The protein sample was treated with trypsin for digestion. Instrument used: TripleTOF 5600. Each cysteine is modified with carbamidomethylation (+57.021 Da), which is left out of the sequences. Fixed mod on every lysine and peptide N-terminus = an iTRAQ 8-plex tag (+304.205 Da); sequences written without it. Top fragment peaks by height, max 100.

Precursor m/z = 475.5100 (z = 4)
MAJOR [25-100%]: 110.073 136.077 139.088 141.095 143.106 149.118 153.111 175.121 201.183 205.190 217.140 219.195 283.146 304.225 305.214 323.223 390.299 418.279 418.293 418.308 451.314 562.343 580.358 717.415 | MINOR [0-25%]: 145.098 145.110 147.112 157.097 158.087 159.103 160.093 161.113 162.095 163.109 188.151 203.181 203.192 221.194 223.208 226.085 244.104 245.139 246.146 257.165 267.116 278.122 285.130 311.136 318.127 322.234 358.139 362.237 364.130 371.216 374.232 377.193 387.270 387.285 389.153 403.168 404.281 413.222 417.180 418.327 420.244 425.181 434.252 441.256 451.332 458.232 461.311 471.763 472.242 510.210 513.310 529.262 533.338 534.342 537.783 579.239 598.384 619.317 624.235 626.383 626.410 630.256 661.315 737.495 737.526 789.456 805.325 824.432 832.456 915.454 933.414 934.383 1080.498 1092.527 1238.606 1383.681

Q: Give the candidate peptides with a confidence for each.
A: LPFYNQDHEK
P(correct): 99%

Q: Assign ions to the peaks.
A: 451.314 (y1); 110.073 (immonium H); 136.077 (immonium Y); 418.293 (b1); 717.415 (y3); 580.358 (y2); 390.299 (a1); 562.343 (y2-H2O); 832.456 (y4); 619.317 (y7++); 425.181 (internal-FYN); 529.262 (y6-NH3++); 537.783 (y6++); 472.242 (y5-NH3++)